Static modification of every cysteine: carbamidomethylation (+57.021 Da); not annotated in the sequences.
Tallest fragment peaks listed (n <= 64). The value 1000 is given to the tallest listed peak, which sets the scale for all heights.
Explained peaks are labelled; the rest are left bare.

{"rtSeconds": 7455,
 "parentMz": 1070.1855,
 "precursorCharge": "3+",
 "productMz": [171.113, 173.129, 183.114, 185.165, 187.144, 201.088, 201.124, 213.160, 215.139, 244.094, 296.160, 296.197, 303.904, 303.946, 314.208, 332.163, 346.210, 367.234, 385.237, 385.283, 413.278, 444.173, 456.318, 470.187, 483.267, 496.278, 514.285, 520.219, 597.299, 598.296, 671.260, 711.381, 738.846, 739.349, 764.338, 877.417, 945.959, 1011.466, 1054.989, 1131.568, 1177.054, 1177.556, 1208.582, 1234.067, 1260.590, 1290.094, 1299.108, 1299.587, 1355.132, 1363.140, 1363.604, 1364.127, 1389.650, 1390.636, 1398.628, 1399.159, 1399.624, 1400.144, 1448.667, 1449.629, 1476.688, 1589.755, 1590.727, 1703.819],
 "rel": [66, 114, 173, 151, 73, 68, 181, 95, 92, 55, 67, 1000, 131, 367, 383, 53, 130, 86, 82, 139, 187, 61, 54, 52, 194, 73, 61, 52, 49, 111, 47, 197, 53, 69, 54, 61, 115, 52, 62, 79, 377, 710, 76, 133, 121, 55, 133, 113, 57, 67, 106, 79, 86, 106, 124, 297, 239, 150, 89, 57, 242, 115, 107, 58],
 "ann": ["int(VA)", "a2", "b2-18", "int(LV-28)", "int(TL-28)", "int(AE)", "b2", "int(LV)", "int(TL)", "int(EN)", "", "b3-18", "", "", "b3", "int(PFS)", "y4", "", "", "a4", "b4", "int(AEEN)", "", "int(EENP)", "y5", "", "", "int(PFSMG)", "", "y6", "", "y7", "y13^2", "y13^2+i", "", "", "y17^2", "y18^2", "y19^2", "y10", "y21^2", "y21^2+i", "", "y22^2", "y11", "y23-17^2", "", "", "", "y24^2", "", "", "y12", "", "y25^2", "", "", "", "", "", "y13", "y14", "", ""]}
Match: VTLVAEENPFSMGMLLSEECFILDHGAAK
How sure: 99%
Formula: C141H222N34O45S3
Precursor error: +1.8 ppm
Taxon: Mus musculus
Measured neutral mass: 3207.535 Da
Order not fixed by the main ion series: V1-T2, P9-F10, G13-L15, C20-I22, G26-K29

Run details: Sample origin: Mus musculus. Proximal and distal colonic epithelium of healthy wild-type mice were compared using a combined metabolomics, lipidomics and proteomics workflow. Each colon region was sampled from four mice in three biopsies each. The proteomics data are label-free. The sample: genotype: wild type; health: healthy. Proteins were proteolysed with trypsin. How were the spectra acquired? On Q Exactive HF-X, using HCD.